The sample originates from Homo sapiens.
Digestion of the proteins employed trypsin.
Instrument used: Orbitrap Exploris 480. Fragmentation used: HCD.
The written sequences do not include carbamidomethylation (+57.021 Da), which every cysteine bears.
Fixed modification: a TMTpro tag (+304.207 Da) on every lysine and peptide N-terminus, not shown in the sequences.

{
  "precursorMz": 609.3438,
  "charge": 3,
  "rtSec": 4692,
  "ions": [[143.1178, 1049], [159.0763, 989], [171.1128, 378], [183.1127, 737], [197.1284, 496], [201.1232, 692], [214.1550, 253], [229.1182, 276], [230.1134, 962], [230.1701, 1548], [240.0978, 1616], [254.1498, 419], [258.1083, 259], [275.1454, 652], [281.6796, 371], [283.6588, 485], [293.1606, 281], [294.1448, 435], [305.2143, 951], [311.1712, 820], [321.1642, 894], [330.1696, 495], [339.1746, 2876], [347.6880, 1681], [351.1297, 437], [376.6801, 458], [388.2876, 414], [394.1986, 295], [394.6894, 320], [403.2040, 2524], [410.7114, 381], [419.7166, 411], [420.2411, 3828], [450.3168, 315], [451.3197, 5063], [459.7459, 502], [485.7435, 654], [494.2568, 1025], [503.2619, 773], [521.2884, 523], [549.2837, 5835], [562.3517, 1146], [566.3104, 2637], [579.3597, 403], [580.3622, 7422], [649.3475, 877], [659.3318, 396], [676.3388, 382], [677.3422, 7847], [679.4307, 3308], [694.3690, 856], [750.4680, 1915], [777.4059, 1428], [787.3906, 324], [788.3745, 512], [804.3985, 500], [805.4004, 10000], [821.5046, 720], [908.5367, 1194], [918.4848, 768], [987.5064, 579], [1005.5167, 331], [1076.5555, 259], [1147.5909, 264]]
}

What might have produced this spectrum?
{"DEQQISAAVEK": 0.99}

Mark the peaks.
b4 = 805.4004, b3 = 677.3422, y2 = 580.3622, b2 = 549.2837, y1 = 451.3197, b1 = 420.2411, y3 = 679.4307, y4 = 750.4680, EQ-H2O internal = 240.0978, a4 = 777.4059, y6 = 908.5367, y2-H2O = 562.3517, AV-CO internal = 143.1178, SA internal = 159.0763, SAA internal = 230.1134, cleaved tag = 305.2143, a3 = 649.3475, b5 = 918.4848, IS-H2O internal = 183.1127, y5 = 821.5046, IS internal = 201.1232, b6-H2O = 987.5064, a2 = 521.2884, b4-NH3 = 788.3745, b3-H2O = 659.3318, AV internal = 171.1128, y2-H2O^2 = 281.6796, b6 = 1005.5167, b4-H2O = 787.3906, VE internal = 229.1182, b8 = 1147.5909, b7 = 1076.5555, EQ internal = 258.1083